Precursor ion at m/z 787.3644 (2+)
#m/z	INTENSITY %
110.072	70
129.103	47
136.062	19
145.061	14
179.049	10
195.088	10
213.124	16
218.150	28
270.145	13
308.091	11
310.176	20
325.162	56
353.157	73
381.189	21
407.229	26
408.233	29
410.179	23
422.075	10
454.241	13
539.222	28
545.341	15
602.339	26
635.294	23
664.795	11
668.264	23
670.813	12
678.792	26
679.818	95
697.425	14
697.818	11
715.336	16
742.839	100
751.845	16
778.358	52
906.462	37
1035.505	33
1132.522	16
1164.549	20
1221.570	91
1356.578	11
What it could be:
1. SGAHGEEGSARMWKA 99%
Mods: none; Precursor error: +2.5 ppm; Intensity explained: 69%; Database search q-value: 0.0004; Organism: Mus musculus; Neutral mass: 1572.714 Da
Ion assignments:
218.150 → y2
906.462 → y8
1035.505 → y9
1164.549 → y10
1221.570 → y11
679.818 → y12²⁺
715.336 → y13²⁺
145.061 → b2
353.157 → b4
410.179 → b5
539.222 → b6
668.264 → b7
1356.578 → b13
678.792 → b13²⁺
742.839 → b14²⁺
670.813 → y12-H2O²⁺
325.162 → a4
778.358 → prec-H2O²⁺
195.088 → int. HG
110.072 → immonium H

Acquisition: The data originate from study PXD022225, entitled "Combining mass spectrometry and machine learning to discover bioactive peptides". Sample: Mus musculus. These peptides were analyzed without prior protease digestion. Spectra were acquired by HCD fragmentation.